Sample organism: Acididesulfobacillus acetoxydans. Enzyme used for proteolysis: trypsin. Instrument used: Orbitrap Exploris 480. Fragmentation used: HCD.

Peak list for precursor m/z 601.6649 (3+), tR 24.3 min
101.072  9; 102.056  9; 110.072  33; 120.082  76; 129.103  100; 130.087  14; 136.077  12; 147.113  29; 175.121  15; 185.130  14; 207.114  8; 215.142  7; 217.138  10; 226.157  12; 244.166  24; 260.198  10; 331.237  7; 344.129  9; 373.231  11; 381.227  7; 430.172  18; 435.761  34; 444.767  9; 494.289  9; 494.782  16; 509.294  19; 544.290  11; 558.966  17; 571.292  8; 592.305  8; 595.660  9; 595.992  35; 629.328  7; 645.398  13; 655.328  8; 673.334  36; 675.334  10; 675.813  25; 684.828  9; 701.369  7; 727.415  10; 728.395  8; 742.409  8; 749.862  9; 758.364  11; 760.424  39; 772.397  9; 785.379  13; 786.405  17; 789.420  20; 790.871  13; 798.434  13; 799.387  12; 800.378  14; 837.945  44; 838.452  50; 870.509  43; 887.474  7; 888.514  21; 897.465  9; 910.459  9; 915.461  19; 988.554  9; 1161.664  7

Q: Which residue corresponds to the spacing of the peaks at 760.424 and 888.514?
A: Peak-to-peak difference 128.090; matches lysine (K), residue mass 128.095.

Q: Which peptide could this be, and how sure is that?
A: KPMDVASSVKDATAAALK
How sure: secure, 99%
Lower-ranked matches: none

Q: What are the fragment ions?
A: y1-H2O 129.103, y1-NH3 130.087, y1 147.113, b2 226.157, y2 260.198, y3 331.237, internal PMD 344.129, y9-H2O^2+ 435.761, y9^2+ 444.767, y17^3+ 558.966, b5 571.292, precursor-H2O^3+ 595.660, precursor-NH3^3+ 595.992, y7 645.398, b14^2+ 701.369, y8-H2O 742.409, y8 760.424, b16^2+ 772.397, y16^2+ 789.420, y17^2+ 837.945, y17^2+ isotope 838.452, y9-H2O 870.509, a9 887.474, y9 888.514, b9-H2O 897.465, b9 915.461, y12 1161.664